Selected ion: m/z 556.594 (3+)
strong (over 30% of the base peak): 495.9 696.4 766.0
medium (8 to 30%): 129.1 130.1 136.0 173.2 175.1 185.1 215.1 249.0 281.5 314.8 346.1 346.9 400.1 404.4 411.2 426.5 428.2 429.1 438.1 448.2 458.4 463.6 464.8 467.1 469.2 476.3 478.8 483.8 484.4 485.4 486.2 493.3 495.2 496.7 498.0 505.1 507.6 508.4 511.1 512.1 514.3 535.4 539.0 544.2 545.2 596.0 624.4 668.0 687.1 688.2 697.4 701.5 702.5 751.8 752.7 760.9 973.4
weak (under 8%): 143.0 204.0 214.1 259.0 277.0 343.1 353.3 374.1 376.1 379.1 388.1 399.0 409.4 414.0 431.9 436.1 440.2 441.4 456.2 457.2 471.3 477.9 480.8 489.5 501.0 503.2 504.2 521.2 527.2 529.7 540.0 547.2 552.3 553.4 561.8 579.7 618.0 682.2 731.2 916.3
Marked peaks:
| m/z | ion |
|---|---|
| 175.1 | y1 |
| 495.9 | y9 2+ |
| 552.3 | y10 2+ |
| 596.0 | y11 2+ |
| 624.4 | y12 2+ |
| 668.0 | y13 2+ |
| 696.4 | y14 2+ |
| 760.9 | y15 2+ |
| 277.0 | b2 |
| 457.2 | y4-H2O |
| 547.2 | b6-H2O |
| 249.0 | a2 |
Ranked matches:
* M(+15.99)EGSGSLGLEESGSRR - 99%
Modifications: oxidation on M1 | Chemical formula: C64H110N22O28S | Matched intensity: 23% | Bond coverage: 8 of 15 | Source protein: Nuclear inhibitor of protein phosphatase 1 (Ppp1r8, Q8R3G1) | Protein positions: 238-253 | Taxon: Mus musculus | Precursor neutral mass: 1666.760 Da | Residues the ladder does not order: G8-R15

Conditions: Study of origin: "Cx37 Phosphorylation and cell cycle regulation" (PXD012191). The sample material stems from Mus musculus. Cx37 immunoprecipitated (anti-V5 or anti-Cx37), SDS-PAGE, Coomassie band excised, in-gel trypsin digestion, C18 desalting; nanoLC on 50 cm EASY-Spray C18, positive ESI, Orbitrap Fusion Lumos MS/MS. MS/MS acquired on Orbitrap Fusion Lumos. The fragment scans are low resolution (about ±0.5 m/z).